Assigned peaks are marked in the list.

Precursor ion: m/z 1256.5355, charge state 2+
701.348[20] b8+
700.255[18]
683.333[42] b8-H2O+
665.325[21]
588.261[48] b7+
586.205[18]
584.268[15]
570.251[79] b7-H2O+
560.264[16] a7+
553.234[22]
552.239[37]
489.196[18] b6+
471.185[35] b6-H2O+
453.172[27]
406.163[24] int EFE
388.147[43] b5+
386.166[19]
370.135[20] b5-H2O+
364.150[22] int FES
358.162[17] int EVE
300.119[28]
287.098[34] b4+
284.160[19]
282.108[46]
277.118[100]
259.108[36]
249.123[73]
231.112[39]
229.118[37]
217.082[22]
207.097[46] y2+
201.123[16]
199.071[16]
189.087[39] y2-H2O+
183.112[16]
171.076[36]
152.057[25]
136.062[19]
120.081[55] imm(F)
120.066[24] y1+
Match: GGGDTTVIGGPSGDDGGNSAEVEFEST
Confidence: 90%
Molecular formula: C101H154N28O47 | Bond coverage: 7 of 26 | Protein: GPI anchored protein, putative (AFUA_4G09600, Q4WPK6) | Precursor neutral mass: 2511.056 Da | Peptide ends: one end was not made by the enzyme | Stretches of unproven order: G1-D4, G9-E25

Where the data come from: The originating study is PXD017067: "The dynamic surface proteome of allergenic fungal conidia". Recorded for this sample: strain: CEA10; material: resting conidia. Protease used: trypsin. Spectra were acquired on Q Exactive.